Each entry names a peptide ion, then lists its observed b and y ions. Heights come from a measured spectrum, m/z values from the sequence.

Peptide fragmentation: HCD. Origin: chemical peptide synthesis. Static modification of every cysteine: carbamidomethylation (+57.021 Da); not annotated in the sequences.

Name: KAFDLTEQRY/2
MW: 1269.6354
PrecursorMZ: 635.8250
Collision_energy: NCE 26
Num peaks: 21
182.081 3 y1
200.139 32 b2
338.182 7 y2
347.208 19 b3
405.211 1 y6^2
462.235 47 b4
466.241 51 y3
467.237 5 b8^2
536.259 5 y8^2
545.288 31 b9^2
571.777 1 y9^2
575.319 21 b5
595.283 24 y4
676.366 7 b6
696.331 67 y5
805.409 15 b7
809.415 68 y6
924.442 51 y7
933.468 3 b8
1071.510 100 y8
1142.548 90 y9

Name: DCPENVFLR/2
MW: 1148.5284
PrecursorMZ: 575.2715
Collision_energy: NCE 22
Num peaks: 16
175.119 4 y1
276.065 67 b2
288.203 2 y2
373.118 1 b3
435.271 8 y3
437.743 76 y7^2
502.160 1 b4
517.758 5 y8^2
534.340 2 y4
616.203 1 b5
648.383 5 y5
715.272 3 b6
777.425 3 y6
862.340 1 b7
874.478 100 y7
975.424 1 b8

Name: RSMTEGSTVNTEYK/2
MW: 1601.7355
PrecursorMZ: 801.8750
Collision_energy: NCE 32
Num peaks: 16
147.113 60 y1
310.176 100 y2
439.219 10 y3
475.224 8 b9^2
476.229 9 b4
540.266 18 y4
582.769 21 b11^2
605.271 20 b5
654.309 18 y5
749.325 15 b7
850.372 31 b8
949.441 62 b9
1063.484 36 b10
1164.531 21 b11
1293.574 93 b12
1456.637 15 b13

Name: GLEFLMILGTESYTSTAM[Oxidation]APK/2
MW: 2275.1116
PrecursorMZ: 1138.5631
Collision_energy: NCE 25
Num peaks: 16
244.166 11 y2
315.203 6 y3
691.348 34 b6
804.432 47 b7
822.403 8 y8
917.516 28 b8
974.538 7 b9
985.466 7 y9
1072.498 22 y10
1201.541 9 y11
1302.588 27 y12
1359.610 100 y13
1454.724 9 b13
1472.694 49 y14
1585.778 20 y15
1716.818 9 y16

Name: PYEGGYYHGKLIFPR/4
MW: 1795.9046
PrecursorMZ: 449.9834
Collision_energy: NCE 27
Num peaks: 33
175.119 17 y1
210.124 6 y3^2
261.123 34 b2
266.666 4 y4^2
272.172 89 y2
323.199 14 y8^3
323.208 14 y5^2
377.554 8 y9^3
390.166 14 b3
415.766 14 y7^2
419.240 100 y3
422.536 4 b11^3
431.908 5 y10^3
447.187 4 b4
460.231 12 b12^3
469.923 16 y12^3
484.295 71 y8^2
504.209 9 b5
509.254 4 b13^3
512.937 8 y13^3
532.324 36 y4
565.827 29 y9^2
567.291 24 y14^3
576.759 22 b10^2
633.301 17 b11^2
645.408 17 y5
667.272 16 b6
675.870 10 y11^2
704.380 98 y12^2
768.902 30 y13^2
773.503 3 y6
830.525 13 y7
967.584 3 y8

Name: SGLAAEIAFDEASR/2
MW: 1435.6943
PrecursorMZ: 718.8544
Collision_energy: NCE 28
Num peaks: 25
145.061 2 b2
175.119 5 y1
258.145 50 b3
262.151 5 y2
329.182 29 b4
333.188 6 y3
400.219 22 b5
454.727 1 y8^2
462.231 15 y4
519.249 1 y9^2
529.262 31 b6
554.767 1 y10^2
577.258 18 y5
642.346 11 b7
646.828 1 y12^2
675.338 1 y13^2
713.383 5 b8
724.326 52 y6
795.363 100 y7
860.451 1 b9
908.447 67 y8
1037.490 57 y9
1108.527 55 y10
1179.564 24 y11
1292.648 1 y12